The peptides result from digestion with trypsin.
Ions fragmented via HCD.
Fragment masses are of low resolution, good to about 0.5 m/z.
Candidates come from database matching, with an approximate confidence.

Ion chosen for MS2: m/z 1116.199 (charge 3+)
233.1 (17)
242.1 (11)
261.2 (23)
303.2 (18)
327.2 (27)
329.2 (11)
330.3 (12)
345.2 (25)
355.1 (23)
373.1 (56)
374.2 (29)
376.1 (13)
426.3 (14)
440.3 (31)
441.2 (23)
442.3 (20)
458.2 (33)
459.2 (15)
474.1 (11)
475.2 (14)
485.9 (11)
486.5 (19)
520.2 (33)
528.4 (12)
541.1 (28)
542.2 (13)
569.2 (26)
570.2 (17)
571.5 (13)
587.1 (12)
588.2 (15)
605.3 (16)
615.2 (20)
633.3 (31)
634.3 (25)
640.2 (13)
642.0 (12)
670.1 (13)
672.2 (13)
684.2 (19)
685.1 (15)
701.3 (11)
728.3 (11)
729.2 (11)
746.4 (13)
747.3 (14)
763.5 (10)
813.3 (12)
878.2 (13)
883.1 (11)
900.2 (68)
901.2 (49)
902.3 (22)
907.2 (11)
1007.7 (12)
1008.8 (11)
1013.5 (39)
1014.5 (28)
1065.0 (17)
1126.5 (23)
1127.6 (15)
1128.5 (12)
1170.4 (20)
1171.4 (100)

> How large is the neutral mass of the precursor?
A neutral mass of 3345.575 Da follows from (m/z − 1.00728) × 3.

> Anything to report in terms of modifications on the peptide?
Yes. Modification list: carbamidomethylation on C8.

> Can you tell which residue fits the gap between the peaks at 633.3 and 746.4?
The residue matching the gap of 113.1 is leucine or isoleucine (L/I), residue mass 113.1.

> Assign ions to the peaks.
ion	m/z
y2	303.2
a4	345.2
b4-H2O	355.1
b4	373.1
y3	440.3
y4	569.2
a6	605.3
b6	633.3
y5	684.2
b7	746.4
y6	813.3
y7 or y16++	900.2
y18++	1007.7
y8	1013.5
y8 13C	1014.5
y19++	1065.0
y9	1126.5
y9 13C	1127.6

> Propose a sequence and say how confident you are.
1) IGSDIFLC[Carbamidomethyl]TPDNVDVSGTISELISEDEHQR (confidence 0.99)